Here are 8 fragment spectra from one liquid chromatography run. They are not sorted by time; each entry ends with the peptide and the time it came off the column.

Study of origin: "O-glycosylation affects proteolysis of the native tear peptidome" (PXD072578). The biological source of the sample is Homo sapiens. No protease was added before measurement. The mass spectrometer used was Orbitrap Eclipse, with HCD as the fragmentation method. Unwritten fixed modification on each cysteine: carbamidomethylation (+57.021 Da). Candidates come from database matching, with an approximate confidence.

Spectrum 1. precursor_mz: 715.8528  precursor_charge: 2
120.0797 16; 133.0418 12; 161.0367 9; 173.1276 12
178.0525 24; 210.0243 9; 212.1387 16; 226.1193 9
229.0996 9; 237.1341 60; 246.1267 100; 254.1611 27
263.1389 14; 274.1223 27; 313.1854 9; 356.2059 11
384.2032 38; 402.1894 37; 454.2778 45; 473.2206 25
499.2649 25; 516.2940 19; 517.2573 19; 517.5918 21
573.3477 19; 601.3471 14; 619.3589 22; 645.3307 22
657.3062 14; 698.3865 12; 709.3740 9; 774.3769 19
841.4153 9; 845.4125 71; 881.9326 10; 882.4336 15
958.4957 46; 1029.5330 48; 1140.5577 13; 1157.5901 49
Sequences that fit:
1. CIQAIAENRADAV | 99%
Interpreted peaks:
120.0797 16 [?]; 133.0418 12 [a1]; 161.0367 9 [?]; 173.1276 12 [?]
178.0525 24 [?]; 210.0243 9 [?]; 212.1387 16 [?]; 226.1193 9 [?]
229.0996 9 [?]; 237.1341 60 [?]; 246.1267 100 [a2]; 254.1611 27 [?]
263.1389 14 [?]; 274.1223 27 [b2]; 313.1854 9 [int IQA]; 356.2059 11 [?]
384.2032 38 [?]; 402.1894 37 [?]; 454.2778 45 [?]; 473.2206 25 [b4]
499.2649 25 [?]; 516.2940 19 [?]; 517.2573 19 [?]; 517.5918 21 [?]
573.3477 19 [?]; 601.3471 14 [?]; 619.3589 22 [?]; 645.3307 22 [y6]
657.3062 14 [?]; 698.3865 12 [?]; 709.3740 9 [?]; 774.3769 19 [y7]
841.4153 9 [?]; 845.4125 71 [y8]; 881.9326 10 [?]; 882.4336 15 [?]
958.4957 46 [y9]; 1029.5330 48 [y10]; 1140.5577 13 [y11-NH3]; 1157.5901 49 [y11]
Elution time: 41.8 minutes

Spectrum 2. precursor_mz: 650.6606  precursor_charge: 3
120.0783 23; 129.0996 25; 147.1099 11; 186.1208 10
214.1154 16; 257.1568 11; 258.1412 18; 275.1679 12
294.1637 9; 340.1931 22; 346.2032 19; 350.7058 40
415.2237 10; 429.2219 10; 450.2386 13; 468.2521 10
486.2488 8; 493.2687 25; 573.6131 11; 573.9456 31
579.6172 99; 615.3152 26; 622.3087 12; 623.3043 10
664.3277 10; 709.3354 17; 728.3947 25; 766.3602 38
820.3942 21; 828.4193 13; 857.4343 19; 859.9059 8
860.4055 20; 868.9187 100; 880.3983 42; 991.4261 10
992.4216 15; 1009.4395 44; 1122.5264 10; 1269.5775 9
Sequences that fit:
1. GGVPGGKQFIENGSEFAQK | 99%
Interpreted peaks:
120.0783 23 [Imm-F]; 129.0996 25 [y1-H2O]; 147.1099 11 [y1]; 186.1208 10 [a3]
214.1154 16 [b3]; 257.1568 11 [y2-H2O]; 258.1412 18 [y2-NH3]; 275.1679 12 [y2]
294.1637 9 [?]; 340.1931 22 [int PGGK]; 346.2032 19 [y3]; 350.7058 40 [?]
415.2237 10 [?]; 429.2219 10 [?]; 450.2386 13 [?]; 468.2521 10 [int PGGKQ]
486.2488 8 [?]; 493.2687 25 [y4]; 573.6131 11 [?]; 573.9456 31 [?]
579.6172 99 [y16^3]; 615.3152 26 [int PGGKQF]; 622.3087 12 [y5]; 623.3043 10 [?]
664.3277 10 [b8-NH3]; 709.3354 17 [y6]; 728.3947 25 [?]; 766.3602 38 [y7]
820.3942 21 [y15^2]; 828.4193 13 [b9]; 857.4343 19 [?]; 859.9059 8 [y16-H2O^2]
860.4055 20 [y16-NH3^2]; 868.9187 100 [y16^2]; 880.3983 42 [y8]; 991.4261 10 [y9-H2O]
992.4216 15 [y9-NH3]; 1009.4395 44 [y9]; 1122.5264 10 [y10]; 1269.5775 9 [?]
Elution time: 44.5 minutes

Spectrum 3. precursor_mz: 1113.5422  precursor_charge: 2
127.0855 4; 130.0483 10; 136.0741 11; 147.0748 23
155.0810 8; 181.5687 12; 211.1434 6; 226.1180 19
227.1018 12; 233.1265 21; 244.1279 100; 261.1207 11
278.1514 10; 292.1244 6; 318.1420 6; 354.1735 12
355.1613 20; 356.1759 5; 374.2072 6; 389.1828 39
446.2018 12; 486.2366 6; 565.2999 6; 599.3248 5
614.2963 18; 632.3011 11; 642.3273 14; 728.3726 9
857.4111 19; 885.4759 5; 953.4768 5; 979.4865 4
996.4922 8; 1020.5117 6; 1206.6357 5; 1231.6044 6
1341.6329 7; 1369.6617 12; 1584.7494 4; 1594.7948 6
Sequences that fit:
1. GPYQPVPEQPLYPQPYQPQ | 99%
Interpreted peaks:
127.0855 4 [a2]; 130.0483 10 [y1-NH3]; 136.0741 11 [Imm-Y]; 147.0748 23 [y1]
155.0810 8 [b2]; 181.5687 12 [?]; 211.1434 6 [int PL]; 226.1180 19 [y2-H2O]
227.1018 12 [y2-NH3]; 233.1265 21 [int PY-CO]; 244.1279 100 [y2]; 261.1207 11 [int PY]
278.1514 10 [?]; 292.1244 6 [?]; 318.1420 6 [b3]; 354.1735 12 [y3-H2O]
355.1613 20 [y3-NH3]; 356.1759 5 [?]; 374.2072 6 [int PLY]; 389.1828 39 [int PYQ]
446.2018 12 [b4]; 486.2366 6 [?]; 565.2999 6 [int PEQPL]; 599.3248 5 [?]
614.2963 18 [?]; 632.3011 11 [y5]; 642.3273 14 [b6]; 728.3726 9 [?]
857.4111 19 [y7]; 885.4759 5 [?]; 953.4768 5 [?]; 979.4865 4 [?]
996.4922 8 [b9]; 1020.5117 6 [?]; 1206.6357 5 [b11]; 1231.6044 6 [?]
1341.6329 7 [y11-NH3]; 1369.6617 12 [b12]; 1584.7494 4 [y13]; 1594.7948 6 [b14]
Elution time: 62.7 minutes

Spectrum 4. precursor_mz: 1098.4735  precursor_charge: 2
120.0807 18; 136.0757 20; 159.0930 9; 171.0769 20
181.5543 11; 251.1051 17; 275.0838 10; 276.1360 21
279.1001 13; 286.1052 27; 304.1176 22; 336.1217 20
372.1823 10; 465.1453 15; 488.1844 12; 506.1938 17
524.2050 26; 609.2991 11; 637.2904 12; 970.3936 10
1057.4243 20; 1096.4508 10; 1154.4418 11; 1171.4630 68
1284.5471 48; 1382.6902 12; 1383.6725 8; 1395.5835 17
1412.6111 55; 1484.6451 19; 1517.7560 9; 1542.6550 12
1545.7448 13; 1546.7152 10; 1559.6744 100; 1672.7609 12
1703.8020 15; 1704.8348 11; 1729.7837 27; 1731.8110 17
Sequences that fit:
1. STDYGIFQINSRYWCNDG | 99%
Interpreted peaks:
120.0807 18 [Imm-F]; 136.0757 20 [Imm-Y]; 159.0930 9 [Imm-W]; 171.0769 20 [b2-H2O]
181.5543 11 [?]; 251.1051 17 [int DY-CO]; 275.0838 10 [int CN]; 276.1360 21 [int FQ]
279.1001 13 [int DY]; 286.1052 27 [b3-H2O]; 304.1176 22 [b3]; 336.1217 20 [int DYG]
372.1823 10 [?]; 465.1453 15 [y4]; 488.1844 12 [?]; 506.1938 17 [b5-H2O]
524.2050 26 [b5]; 609.2991 11 [?]; 637.2904 12 [b6]; 970.3936 10 [y7]
1057.4243 20 [y8]; 1096.4508 10 [?]; 1154.4418 11 [y9-NH3]; 1171.4630 68 [y9]
1284.5471 48 [y10]; 1382.6902 12 [b12]; 1383.6725 8 [?]; 1395.5835 17 [y11-NH3]
1412.6111 55 [y11]; 1484.6451 19 [?]; 1517.7560 9 [a13]; 1542.6550 12 [y12-NH3]
1545.7448 13 [b13]; 1546.7152 10 [?]; 1559.6744 100 [y12]; 1672.7609 12 [y13]
1703.8020 15 [?]; 1704.8348 11 [?]; 1729.7837 27 [y14]; 1731.8110 17 [b14]
Elution time: 69.4 minutes

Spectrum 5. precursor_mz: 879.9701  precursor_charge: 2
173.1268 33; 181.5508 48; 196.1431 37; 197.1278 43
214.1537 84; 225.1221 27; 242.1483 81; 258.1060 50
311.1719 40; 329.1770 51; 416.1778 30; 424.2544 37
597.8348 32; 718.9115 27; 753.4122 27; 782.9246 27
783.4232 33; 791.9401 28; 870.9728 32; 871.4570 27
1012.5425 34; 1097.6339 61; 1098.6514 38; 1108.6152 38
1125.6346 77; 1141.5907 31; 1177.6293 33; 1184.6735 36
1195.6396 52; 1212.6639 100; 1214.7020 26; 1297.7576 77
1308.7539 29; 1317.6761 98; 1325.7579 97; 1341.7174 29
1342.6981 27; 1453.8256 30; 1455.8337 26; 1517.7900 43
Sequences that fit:
1. QLSLPRFPSVSLQEAS | 99%
Interpreted peaks:
173.1268 33 [?]; 181.5508 48 [?]; 196.1431 37 [?]; 197.1278 43 [?]
214.1537 84 [a2]; 225.1221 27 [b2-NH3]; 242.1483 81 [b2]; 258.1060 50 [int QE]
311.1719 40 [b3-H2O]; 329.1770 51 [b3]; 416.1778 30 [y4-H2O]; 424.2544 37 [b4-H2O]
597.8348 32 [b11-H2O^2]; 718.9115 27 [b13-NH3^2]; 753.4122 27 [?]; 782.9246 27 [b14-H2O^2]
783.4232 33 [b14-NH3^2]; 791.9401 28 [b14^2]; 870.9728 32 [parent-H2O^2]; 871.4570 27 [parent-NH3^2]
1012.5425 34 [?]; 1097.6339 61 [?]; 1098.6514 38 [?]; 1108.6152 38 [b10-NH3]
1125.6346 77 [b10]; 1141.5907 31 [?]; 1177.6293 33 [?]; 1184.6735 36 [a11]
1195.6396 52 [b11-NH3]; 1212.6639 100 [b11]; 1214.7020 26 [?]; 1297.7576 77 [a12]
1308.7539 29 [b12-NH3]; 1317.6761 98 [y12]; 1325.7579 97 [b12]; 1341.7174 29 [?]
1342.6981 27 [?]; 1453.8256 30 [b13]; 1455.8337 26 [?]; 1517.7900 43 [y14]
Elution time: 67.9 minutes

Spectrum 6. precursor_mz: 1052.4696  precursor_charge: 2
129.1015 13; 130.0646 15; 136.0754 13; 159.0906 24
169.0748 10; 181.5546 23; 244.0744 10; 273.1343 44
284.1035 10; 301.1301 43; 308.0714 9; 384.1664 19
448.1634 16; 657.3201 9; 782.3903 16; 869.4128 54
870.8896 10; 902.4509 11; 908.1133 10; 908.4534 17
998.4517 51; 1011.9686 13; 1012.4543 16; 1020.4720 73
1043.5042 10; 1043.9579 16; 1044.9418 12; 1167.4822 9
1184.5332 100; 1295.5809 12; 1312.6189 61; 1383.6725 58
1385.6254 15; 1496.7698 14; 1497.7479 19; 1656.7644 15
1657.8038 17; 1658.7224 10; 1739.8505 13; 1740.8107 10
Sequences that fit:
1. NWM[Oxidation]CLAKWESGYNTRAT | 99%
Interpreted peaks:
129.1015 13 [?]; 130.0646 15 [?]; 136.0754 13 [Imm-Y]; 159.0906 24 [Imm-W]
169.0748 10 [?]; 181.5546 23 [?]; 244.0744 10 [?]; 273.1343 44 [a2]
284.1035 10 [b2-NH3]; 301.1301 43 [b2]; 308.0714 9 [int M[Oxidation]C]; 384.1664 19 [b3-CH4SO]
448.1634 16 [b3]; 657.3201 9 [?]; 782.3903 16 [y7]; 869.4128 54 [y8]
870.8896 10 [?]; 902.4509 11 [?]; 908.1133 10 [?]; 908.4534 17 [?]
998.4517 51 [y9]; 1011.9686 13 [?]; 1012.4543 16 [?]; 1020.4720 73 [parent-CH4SO^2]
1043.5042 10 [?]; 1043.9579 16 [parent-NH3^2]; 1044.9418 12 [?]; 1167.4822 9 [?]
1184.5332 100 [y10]; 1295.5809 12 [y11-NH3]; 1312.6189 61 [y11]; 1383.6725 58 [y12]
1385.6254 15 [?]; 1496.7698 14 [y13]; 1497.7479 19 [?]; 1656.7644 15 [y14]
1657.8038 17 [?]; 1658.7224 10 [?]; 1739.8505 13 [?]; 1740.8107 10 [?]
Elution time: 54.3 minutes

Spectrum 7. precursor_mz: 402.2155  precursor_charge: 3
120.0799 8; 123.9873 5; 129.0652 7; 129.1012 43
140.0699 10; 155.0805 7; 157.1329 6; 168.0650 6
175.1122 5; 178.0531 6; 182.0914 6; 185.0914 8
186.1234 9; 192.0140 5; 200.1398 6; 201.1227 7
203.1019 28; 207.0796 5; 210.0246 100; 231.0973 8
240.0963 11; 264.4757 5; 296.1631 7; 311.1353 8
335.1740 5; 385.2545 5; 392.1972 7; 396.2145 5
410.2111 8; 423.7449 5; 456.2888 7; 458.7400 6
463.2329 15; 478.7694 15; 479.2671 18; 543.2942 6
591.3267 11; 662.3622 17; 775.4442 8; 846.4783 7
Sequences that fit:
1. TEQALAKAGKGM | 99%
Interpreted peaks:
120.0799 8 [?]; 123.9873 5 [?]; 129.0652 7 [?]; 129.1012 43 [?]
140.0699 10 [?]; 155.0805 7 [?]; 157.1329 6 [?]; 168.0650 6 [?]
175.1122 5 [?]; 178.0531 6 [?]; 182.0914 6 [?]; 185.0914 8 [?]
186.1234 9 [?]; 192.0140 5 [?]; 200.1398 6 [?]; 201.1227 7 [?]
203.1019 28 [a2]; 207.0796 5 [y2]; 210.0246 100 [?]; 231.0973 8 [b2]
240.0963 11 [?]; 264.4757 5 [?]; 296.1631 7 [y6^2]; 311.1353 8 [?]
335.1740 5 [y3]; 385.2545 5 [int KAGK]; 392.1972 7 [y4]; 396.2145 5 [parent-H2O^3]
410.2111 8 [?]; 423.7449 5 [y9^2]; 456.2888 7 [?]; 458.7400 6 [?]
463.2329 15 [y5]; 478.7694 15 [?]; 479.2671 18 [y10-NH3^2]; 543.2942 6 [y11-H2O^2]
591.3267 11 [y6]; 662.3622 17 [y7]; 775.4442 8 [y8]; 846.4783 7 [y9]
Elution time: 22.9 minutes

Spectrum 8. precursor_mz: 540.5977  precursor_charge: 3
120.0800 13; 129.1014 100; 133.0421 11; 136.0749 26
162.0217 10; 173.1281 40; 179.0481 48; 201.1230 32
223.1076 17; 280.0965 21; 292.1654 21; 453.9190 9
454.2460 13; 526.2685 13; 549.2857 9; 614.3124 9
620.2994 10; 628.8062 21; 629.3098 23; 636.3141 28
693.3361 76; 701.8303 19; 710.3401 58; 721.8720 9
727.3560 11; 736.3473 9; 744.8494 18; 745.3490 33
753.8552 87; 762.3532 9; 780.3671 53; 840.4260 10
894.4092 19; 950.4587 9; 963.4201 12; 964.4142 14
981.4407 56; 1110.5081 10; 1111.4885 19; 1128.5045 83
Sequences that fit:
1. LSYKFSNSGSRITC | 99%
Interpreted peaks:
120.0800 13 [Imm-F]; 129.1014 100 [?]; 133.0421 11 [Imm-C(cam)]; 136.0749 26 [Imm-Y]
162.0217 10 [?]; 173.1281 40 [a2]; 179.0481 48 [y1]; 201.1230 32 [b2]
223.1076 17 [?]; 280.0965 21 [y2]; 292.1654 21 [int YK]; 453.9190 9 [?]
454.2460 13 [?]; 526.2685 13 [int SYKF]; 549.2857 9 [y4]; 614.3124 9 [b11^2]
620.2994 10 [y11-NH3^2]; 628.8062 21 [y11^2]; 629.3098 23 [y11^2+i]; 636.3141 28 [y5]
693.3361 76 [y6]; 701.8303 19 [y12-NH3^2]; 710.3401 58 [y12^2]; 721.8720 9 [?]
727.3560 11 [?]; 736.3473 9 [?]; 744.8494 18 [y13-H2O^2]; 745.3490 33 [y13-NH3^2]
753.8552 87 [y13^2]; 762.3532 9 [y7-H2O]; 780.3671 53 [y7]; 840.4260 10 [b7]
894.4092 19 [y8]; 950.4587 9 [?]; 963.4201 12 [?]; 964.4142 14 [y9-NH3]
981.4407 56 [y9]; 1110.5081 10 [y10-H2O]; 1111.4885 19 [y10-NH3]; 1128.5045 83 [y10]
Elution time: 39.1 minutes